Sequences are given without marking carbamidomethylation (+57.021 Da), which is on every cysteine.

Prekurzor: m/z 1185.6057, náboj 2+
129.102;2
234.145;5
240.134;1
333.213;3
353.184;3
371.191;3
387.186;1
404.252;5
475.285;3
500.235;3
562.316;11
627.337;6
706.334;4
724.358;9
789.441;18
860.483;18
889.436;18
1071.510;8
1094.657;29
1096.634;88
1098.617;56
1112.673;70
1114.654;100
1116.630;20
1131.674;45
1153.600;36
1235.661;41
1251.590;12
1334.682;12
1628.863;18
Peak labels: y2 at 234.15; y3 at 333.21; y4 at 404.25; y5 at 475.29; y6 at 562.32; y9 at 789.44; y10 at 860.48; y13 at 1235.66; y16 at 1628.86; b3 at 371.19; b4 at 500.24; b7 at 889.44; y1-H2O at 129.10; b3-H2O at 353.18; b6-H2O at 724.36; precursor-CH4SO²⁺ at 1153.60; internal KEE at 387.19
Interpretation: (+42.01)-AKEEKNFM(+15.99)VDFLAGGLSAAVSK
Certainty: secure
Modified residues: acetylation on the N-terminus and oxidation on M8
Chemical formula: C105H168N26O34S
Precursor error: +1.3 ppm
Matched intensity: 30%
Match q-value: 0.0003
Protein's organism: Chlamydomonas reinhardtii
Precursor neutral mass: 2369.197 Da
Residues the ladder does not order: A1-E3, K5-N6, M8-V9, D10-L12, G14-L16, S21-K22

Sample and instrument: The sample originates from Chlamydomonas reinhardtii. Protein digestion was performed with trypsin. Run on Q Exactive HF.